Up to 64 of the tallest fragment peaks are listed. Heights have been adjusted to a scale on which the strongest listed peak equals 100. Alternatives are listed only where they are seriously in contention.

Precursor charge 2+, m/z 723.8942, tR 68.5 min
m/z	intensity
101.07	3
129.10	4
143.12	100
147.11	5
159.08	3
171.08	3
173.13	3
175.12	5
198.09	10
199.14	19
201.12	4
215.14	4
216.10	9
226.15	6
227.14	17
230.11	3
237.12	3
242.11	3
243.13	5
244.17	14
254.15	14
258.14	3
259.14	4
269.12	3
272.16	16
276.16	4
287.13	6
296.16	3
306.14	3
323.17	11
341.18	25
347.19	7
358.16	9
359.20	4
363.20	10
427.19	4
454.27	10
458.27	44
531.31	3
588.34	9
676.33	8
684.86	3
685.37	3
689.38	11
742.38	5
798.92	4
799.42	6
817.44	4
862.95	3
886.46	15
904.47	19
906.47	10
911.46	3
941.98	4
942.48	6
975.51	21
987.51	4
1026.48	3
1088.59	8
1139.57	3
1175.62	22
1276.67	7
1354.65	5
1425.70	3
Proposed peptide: [+57.0215]-LTSLASQTGALAEK - probable, 85% / none of these - unlikely, 15%
Modified residues: carbamidomethylation on the N-terminus | Elemental formula: C61H107N17O23 | Theoretical neutral mass: 1445.7726 Da | Mass error: +0.9 ppm | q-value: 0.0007 | Protein's organism: Chlorella vulgaris | Observed mass: 1445.774 Da
Assignments:
143.12,a1
341.18,b3-H2O
1175.62,y12
975.51,y10
904.47,y9
272.16,b2
886.46,y9-H2O
254.15,b2-H2O
244.17,a2
689.38,y7
198.09,int SQ-H2O
454.27,b4-H2O
216.10,int SQ
588.34,y6
1088.59,y11
1276.67,y13
347.19,y3
287.13,int ASQ
147.11,y1
987.51,b10
276.16,y2
201.12,int SL
817.44,y8
129.10,y1-H2O
101.07,immonium Q
258.14,y2-H2O
159.08,int AS
269.12,int ASQ-H2O
230.11,int QT
173.13,int SL-CO
531.31,y5

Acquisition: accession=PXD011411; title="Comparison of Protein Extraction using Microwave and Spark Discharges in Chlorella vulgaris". The sample was prepared from Chlorella vulgaris. Recorded for this sample: material: whole cells; treatment: spark discharge; extract: pellet; time: directly processed. Proteolysis: trypsin. Instrument: Q Exactive; fragmentation: HCD.